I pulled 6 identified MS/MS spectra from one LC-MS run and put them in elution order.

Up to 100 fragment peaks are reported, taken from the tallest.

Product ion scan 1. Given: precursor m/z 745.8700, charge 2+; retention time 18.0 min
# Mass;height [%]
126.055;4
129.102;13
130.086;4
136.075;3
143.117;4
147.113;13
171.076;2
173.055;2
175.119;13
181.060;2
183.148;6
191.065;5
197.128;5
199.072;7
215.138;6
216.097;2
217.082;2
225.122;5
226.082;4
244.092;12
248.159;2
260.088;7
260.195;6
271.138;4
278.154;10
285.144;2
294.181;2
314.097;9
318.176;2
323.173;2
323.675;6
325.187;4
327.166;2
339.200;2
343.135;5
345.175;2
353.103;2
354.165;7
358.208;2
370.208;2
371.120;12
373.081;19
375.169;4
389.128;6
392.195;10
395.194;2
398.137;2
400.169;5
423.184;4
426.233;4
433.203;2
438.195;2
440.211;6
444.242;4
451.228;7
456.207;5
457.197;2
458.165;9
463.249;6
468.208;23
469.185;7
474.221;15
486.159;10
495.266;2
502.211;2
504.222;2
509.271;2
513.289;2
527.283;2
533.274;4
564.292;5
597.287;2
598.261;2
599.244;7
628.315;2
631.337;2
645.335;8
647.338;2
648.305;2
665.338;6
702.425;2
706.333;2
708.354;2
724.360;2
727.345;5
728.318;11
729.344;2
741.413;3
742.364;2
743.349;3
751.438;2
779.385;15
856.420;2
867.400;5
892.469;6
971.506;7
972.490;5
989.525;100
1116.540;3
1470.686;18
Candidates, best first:
* ESDGIPINTTSQTK, 0.99
Peak identities:
  989.53 y(9)
  779.39 y(7)
  474.22 a(5)
  147.11 y(1)
  129.10 y(1)-H2O
  371.12 b(4)-H2O
  314.10 b(3)-H2O
  199.07 b(2)-H2O
  971.51 y(9)-H2O
  260.09 int. SDG
  389.13 b(4)
  665.34 y(6)
  892.47 y(8)
  463.25 y(4)
  972.49 y(9)-NH3
  564.29 y(5)
  426.23 int. PINT
  325.19 int. PIN
  130.09 y(1)-NH3
  647.34 y(6)-H2O
  527.28 int. PINTT
  495.27 y(9)^2
  217.08 b(2)
  358.21 y(3)-H2O
  248.16 y(2)
  502.21 b(5)

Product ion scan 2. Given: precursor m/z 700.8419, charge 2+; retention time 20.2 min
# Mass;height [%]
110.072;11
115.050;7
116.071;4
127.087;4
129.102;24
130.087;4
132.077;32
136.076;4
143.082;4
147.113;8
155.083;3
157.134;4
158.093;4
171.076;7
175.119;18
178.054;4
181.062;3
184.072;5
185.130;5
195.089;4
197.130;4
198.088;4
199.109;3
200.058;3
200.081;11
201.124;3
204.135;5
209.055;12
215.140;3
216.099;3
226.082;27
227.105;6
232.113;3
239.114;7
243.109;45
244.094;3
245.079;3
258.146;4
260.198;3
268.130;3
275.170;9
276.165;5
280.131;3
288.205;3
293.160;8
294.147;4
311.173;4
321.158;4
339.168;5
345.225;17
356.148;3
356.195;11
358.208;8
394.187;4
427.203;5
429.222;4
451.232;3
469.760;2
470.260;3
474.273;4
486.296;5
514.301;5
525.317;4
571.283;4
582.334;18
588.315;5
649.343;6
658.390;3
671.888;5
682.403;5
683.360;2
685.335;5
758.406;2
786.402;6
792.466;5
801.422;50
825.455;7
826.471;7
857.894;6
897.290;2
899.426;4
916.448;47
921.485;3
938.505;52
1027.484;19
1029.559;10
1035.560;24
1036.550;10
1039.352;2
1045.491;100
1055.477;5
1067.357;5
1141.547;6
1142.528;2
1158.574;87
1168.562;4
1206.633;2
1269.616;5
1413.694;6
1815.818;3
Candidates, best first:
* NQIEDVNNEGLR, 0.99
Peak identities:
  1045.49 y(9)
  1158.57 y(10)
  801.42 y(7)
  916.45 y(8)
  243.11 b(2)
  226.08 b(2)-NH3
  1027.48 y(9)-H2O
  175.12 y(1)
  345.23 y(3)
  356.20 b(3)
  1141.55 y(10)-NH3
  339.17 b(3)-NH3
  588.32 y(5)
  1269.62 y(11)-NH3
  571.28 y(5)-NH3
  899.43 y(8)-NH3
  158.09 y(1)-NH3
  288.21 y(2)
  216.10 int. NE-CO
  244.09 int. NE
  245.08 int. ED

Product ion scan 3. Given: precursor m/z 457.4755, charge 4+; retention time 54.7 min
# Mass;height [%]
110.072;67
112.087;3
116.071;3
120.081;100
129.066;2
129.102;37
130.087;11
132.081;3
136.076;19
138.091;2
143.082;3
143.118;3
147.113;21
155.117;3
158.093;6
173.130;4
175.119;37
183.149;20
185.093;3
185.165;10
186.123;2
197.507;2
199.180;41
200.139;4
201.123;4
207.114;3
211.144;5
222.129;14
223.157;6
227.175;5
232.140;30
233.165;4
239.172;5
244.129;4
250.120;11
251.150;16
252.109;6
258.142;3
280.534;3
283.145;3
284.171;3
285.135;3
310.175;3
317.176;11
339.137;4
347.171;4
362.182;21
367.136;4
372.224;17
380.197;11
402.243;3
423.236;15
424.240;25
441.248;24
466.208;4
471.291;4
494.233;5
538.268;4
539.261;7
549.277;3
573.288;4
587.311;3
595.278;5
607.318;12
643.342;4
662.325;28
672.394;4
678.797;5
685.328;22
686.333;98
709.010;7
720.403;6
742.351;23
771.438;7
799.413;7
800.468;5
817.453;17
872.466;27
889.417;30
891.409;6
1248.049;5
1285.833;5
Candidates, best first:
* KSGVVTDGGHFFTFDGR, 0.99
Peak identities:
  120.08 F immonium
  110.07 H immonium
  175.12 y(1)
  232.14 y(2)
  889.42 y(7)
  742.35 y(6)
  372.22 b(4)
  158.09 y(1)-NH3
  252.11 int. GGH
  595.28 y(5)
  494.23 y(4)
  678.80 y(12)^2
  347.17 y(3)
  244.13 int. SGV
  367.14 int. DGGH
  471.29 b(5)
  112.09 R-NH3 immonium

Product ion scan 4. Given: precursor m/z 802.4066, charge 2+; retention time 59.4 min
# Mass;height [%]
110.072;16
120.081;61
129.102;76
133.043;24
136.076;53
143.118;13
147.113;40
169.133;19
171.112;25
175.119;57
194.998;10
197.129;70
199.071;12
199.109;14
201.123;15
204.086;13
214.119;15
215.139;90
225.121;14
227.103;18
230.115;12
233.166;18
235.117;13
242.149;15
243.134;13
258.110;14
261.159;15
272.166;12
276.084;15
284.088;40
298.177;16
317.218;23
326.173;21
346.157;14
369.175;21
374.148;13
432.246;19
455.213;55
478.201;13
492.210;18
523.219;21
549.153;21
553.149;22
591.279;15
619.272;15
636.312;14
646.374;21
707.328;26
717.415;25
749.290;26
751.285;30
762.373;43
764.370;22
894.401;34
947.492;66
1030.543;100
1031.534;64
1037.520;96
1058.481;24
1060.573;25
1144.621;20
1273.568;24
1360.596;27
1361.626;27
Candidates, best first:
* EIEGDITEATIDGLK, 0.99
Peak identities:
  215.14 a(2)
  129.10 y(1)-H2O
  947.49 y(9)
  147.11 y(1)
  717.42 y(7)
  317.22 y(3)
  646.37 y(6)
  432.25 y(4)
  225.12 b(2)-H2O
  243.13 b(2)

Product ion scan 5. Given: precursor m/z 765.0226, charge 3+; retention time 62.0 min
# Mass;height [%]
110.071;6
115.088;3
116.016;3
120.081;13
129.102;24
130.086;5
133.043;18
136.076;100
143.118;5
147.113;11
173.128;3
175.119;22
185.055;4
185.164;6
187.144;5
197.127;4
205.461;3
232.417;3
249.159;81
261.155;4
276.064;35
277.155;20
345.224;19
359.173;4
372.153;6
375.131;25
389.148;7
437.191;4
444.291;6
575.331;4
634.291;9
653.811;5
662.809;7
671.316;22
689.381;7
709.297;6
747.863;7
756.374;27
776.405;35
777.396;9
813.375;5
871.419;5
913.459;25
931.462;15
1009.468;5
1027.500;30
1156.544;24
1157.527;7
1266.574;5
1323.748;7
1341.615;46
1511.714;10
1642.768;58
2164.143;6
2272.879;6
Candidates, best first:
* YLC[Carbamidomethyl]DVMGLGQENHSNMVGLR, 0.99
Peak identities:
  136.08 Y immonium
  249.16 a(2)
  1642.77 y(15)
  1341.62 y(12)
  276.06 int. C[Carbamidomethyl]D
  776.41 y(7)
  1027.50 y(9)
  756.37 y(14)^2
  913.46 y(8)
  375.13 int. C[Carbamidomethyl]DV
  1156.54 y(10)
  671.32 y(12)^2
  175.12 y(1)
  277.16 b(2)
  345.22 y(3)
  133.04 C(cam) immonium
  1511.71 y(14)
  634.29 y(11)-NH3^2
  662.81 y(12)-NH3^2
  747.86 y(14)-NH3^2
  389.15 int. LC[Carbamidomethyl]D
  689.38 y(6)
  444.29 y(4)
  110.07 H immonium
  1266.57 b(11)
  813.38 y(15)-NH3^2
  871.42 y(16)^2
  1009.47 b(9)
  575.33 y(5)
  359.17 int. MGLG
  437.19 b(3)

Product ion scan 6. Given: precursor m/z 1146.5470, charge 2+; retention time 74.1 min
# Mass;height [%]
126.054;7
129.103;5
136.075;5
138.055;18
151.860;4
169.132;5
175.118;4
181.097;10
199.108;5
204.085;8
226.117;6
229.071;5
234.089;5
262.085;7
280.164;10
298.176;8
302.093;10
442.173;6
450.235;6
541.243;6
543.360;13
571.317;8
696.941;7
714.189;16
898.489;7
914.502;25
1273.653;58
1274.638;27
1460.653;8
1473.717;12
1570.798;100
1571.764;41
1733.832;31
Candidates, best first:
* C[Carbamidomethyl]TPTVYPAEPFDANADAALLR, 0.90
Peak identities:
  1570.80 y(15)
  1273.65 y(12)
  1733.83 y(16)
  914.50 y(9)
  543.36 y(5)
  1473.72 y(14)
  181.10 int. TP-H2O
  280.16 int. PTV-H2O
  298.18 int. PTV
  262.09 b(2)
  541.24 b(5)-H2O
  442.17 b(4)-H2O
  136.08 Y immonium
  234.09 a(2)
  199.11 int. TP
  175.12 y(1)

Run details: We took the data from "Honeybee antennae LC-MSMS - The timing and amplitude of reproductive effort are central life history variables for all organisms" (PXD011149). This sample is of Apis mellifera origin. The study asks why honey bees selected for royal jelly production raise far more queens, focusing on sensory differences in nurse bees. Antennal proteomes of nurse bees from unselected Italian bees and royal jelly bees (3 colonies each) were compared by label-free quantification. The peptides result from digestion with trypsin. Spectrometer: Q Exactive.